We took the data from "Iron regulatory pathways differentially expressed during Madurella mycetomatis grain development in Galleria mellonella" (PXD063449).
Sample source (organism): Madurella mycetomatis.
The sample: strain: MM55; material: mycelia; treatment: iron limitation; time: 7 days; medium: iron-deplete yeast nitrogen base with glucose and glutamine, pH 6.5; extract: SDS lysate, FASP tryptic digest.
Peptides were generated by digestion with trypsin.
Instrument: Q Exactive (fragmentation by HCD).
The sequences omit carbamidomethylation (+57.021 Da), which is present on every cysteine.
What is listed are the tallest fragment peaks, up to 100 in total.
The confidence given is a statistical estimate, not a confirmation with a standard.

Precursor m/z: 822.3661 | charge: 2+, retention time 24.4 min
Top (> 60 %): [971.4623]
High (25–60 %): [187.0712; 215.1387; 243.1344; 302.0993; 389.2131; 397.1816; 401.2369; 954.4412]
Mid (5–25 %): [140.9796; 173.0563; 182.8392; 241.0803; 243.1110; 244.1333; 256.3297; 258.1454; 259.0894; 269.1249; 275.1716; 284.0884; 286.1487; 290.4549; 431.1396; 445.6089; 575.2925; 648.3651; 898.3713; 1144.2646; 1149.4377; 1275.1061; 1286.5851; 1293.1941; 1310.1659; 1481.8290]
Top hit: LEDGEEPGNQWNQK, probability 0.90
Modified residues: none; Monoisotopic mass: 1642.7223 Da; Matched intensity: 53%; Cleavages seen: 6 of 13; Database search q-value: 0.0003; Taxon: Madurella mycetomatis; Residues whose order the peaks leave open: L1-E2, G4-E6, P7-Q10, Q13-K14
Assignments: 275.1716 y2 | 389.2131 y3 | 575.2925 y4 | 971.4623 y8 | 1286.5851 y11 | 243.1344 b2 | 258.1454 y2-NH3 | 954.4412 y8-NH3 | 215.1387 a2 | 269.1249 int. PGN | 284.0884 int. EDG-H2O | 302.0993 int. EDG | 397.1816 int. PGNQ | 431.1396 int. EDGE